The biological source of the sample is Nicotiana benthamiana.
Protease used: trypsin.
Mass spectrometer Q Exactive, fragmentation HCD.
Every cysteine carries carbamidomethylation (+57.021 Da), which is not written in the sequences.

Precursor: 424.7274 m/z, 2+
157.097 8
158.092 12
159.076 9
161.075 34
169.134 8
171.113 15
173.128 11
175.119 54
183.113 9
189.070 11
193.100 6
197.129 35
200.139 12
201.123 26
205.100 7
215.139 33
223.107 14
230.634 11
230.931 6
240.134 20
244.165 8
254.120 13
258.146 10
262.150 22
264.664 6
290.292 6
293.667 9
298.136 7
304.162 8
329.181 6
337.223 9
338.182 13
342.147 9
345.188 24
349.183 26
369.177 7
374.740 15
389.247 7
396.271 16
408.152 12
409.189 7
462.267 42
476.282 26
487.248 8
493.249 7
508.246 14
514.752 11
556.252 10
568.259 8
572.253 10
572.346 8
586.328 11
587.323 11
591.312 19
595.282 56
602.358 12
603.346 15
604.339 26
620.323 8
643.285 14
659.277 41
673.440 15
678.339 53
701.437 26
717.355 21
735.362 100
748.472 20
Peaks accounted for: y1 175.119 | y2 262.150 | y3 349.183 | y4 462.267 | y5 591.312 | y6 678.339 | y7 735.362 | b2 171.113 | b3 258.146 | y1-NH3 158.092 | y7-H2O 717.355 | b3-H2O 240.134 | b4-H2O 369.177
ID: LGSELSSR - 99%
Modified residues: none
Calculated mass: 847.4399 Da
Mass error: +0.4 ppm
Matched intensity: 34%
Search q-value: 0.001
Measured neutral mass: 847.440 Da
Order not fixed by the main ion series: none